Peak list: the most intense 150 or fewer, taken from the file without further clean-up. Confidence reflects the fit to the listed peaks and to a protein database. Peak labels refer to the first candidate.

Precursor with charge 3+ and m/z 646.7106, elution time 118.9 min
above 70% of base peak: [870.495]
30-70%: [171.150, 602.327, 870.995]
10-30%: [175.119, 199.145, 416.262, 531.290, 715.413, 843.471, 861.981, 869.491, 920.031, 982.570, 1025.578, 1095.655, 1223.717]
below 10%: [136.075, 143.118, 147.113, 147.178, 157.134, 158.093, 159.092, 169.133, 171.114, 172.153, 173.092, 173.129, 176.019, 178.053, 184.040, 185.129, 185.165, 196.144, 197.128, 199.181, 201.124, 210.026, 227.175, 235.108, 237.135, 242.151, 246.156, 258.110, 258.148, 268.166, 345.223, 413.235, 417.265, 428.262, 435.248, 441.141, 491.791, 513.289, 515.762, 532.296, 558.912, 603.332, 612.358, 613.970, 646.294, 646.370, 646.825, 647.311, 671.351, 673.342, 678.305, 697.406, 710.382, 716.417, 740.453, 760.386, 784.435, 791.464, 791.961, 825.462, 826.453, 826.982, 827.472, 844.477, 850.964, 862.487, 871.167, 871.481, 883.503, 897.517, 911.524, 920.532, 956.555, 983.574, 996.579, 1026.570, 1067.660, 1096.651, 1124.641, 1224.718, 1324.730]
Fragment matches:
870.495: y16++
870.995: y16++ isotope
171.150: a2
602.327: y6
715.413: y7
982.570: b9
843.471: y8
416.262: y4
531.290: y5
199.145: b2
869.491: b8
1095.655: b10
920.031: y17++
175.119: y1
861.981: y16-NH3++
1223.717: b11
983.574: b9 isotope
826.453: y8-NH3
862.487: y16-NH3++ isotope
920.532: y17++ isotope
242.151: int LQ
716.417: y7 isotope
603.332: y6 isotope
1224.718: b11 isotope
826.982: y15++
844.477: y8 isotope
1096.651: b10 isotope
491.791: b9++
413.235: y8-H2O++
246.156: y2
345.223: y3
956.555: y9
791.464: y14++
612.358: b11++
1067.660: a10
825.462: y8-H2O
532.296: y5 isotope
911.524: y17-NH3++
199.181: int LL-CO
157.134: int IA-CO
417.265: y4 isotope
791.961: y14++ isotope
268.166: b3-H2O
435.248: b8++
697.406: y7-H2O
740.453: b7
258.110: int ADA
172.153: a2 isotope
185.129: int IA
227.175: int LL
158.093: y1-NH3
143.118: int AV-CO
171.114: int AV
258.148: int VSA
Candidates:
* VVSANRLELLQIADAVAR: secure, 99%
Precursor error: +2.1 ppm; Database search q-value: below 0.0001; Observed mass: 1937.110 Da; Order not fixed by the main ion series: N5-L7

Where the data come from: Digestion was done with trypsin. Spectrometer: Q Exactive.